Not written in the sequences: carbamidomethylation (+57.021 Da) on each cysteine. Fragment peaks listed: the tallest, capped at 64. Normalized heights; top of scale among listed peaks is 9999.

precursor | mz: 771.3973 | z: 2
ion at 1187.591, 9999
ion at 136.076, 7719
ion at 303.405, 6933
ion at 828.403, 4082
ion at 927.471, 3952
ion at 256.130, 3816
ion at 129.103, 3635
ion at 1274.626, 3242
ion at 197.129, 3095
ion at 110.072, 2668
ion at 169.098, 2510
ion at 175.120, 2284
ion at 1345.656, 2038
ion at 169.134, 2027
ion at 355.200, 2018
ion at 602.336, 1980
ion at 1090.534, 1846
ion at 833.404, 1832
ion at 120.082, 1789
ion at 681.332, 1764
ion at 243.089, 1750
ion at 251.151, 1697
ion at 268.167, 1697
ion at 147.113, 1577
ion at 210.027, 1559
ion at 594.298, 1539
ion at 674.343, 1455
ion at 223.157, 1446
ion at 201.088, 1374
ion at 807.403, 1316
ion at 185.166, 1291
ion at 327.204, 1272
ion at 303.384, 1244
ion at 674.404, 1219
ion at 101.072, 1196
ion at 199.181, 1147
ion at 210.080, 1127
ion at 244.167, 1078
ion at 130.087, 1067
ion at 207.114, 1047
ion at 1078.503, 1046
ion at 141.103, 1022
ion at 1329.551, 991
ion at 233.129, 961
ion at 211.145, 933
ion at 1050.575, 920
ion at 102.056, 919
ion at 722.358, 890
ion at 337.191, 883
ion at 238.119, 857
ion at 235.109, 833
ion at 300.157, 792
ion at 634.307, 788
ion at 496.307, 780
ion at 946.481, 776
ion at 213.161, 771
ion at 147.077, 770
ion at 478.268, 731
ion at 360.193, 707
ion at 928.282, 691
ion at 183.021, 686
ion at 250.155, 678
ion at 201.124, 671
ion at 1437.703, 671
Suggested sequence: VPASPYVFSYQAGR
Posterior probability: 0.99
Modified residues: none | Molecular formula: C72H104N18O20 | Calculated monoisotopic mass: 1540.7674 Da | Error: +8.2 ppm | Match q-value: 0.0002 | Protein's organism: Drosophila melanogaster
Assignments: 175.120 (y1), 594.298 (y5), 681.332 (y6), 828.403 (y7), 927.471 (y8), 1090.534 (y9), 1187.591 (y10), 1274.626 (y11), 1345.656 (y12), 197.129 (b2), 268.167 (b3), 355.200 (b4), 250.155 (b3-H2O), 337.191 (b4-H2O), 169.134 (a2), 327.204 (a4), 141.103 (int(PA-CO)), 169.098 (int(PA)), 207.114 (int(FS-CO)), 235.109 (int(FS)), 238.119 (int(PAS-H2O)), 256.130 (int(PAS)), 360.193 (int(PYV)), 101.072 (imm(Q)), 120.082 (imm(F)), 136.076 (imm(Y))

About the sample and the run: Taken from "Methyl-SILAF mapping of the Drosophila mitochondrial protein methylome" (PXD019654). The sample was taken from Drosophila melanogaster. Proteolysis was carried out with trypsin. The technique used to fragment the peptides was HCD.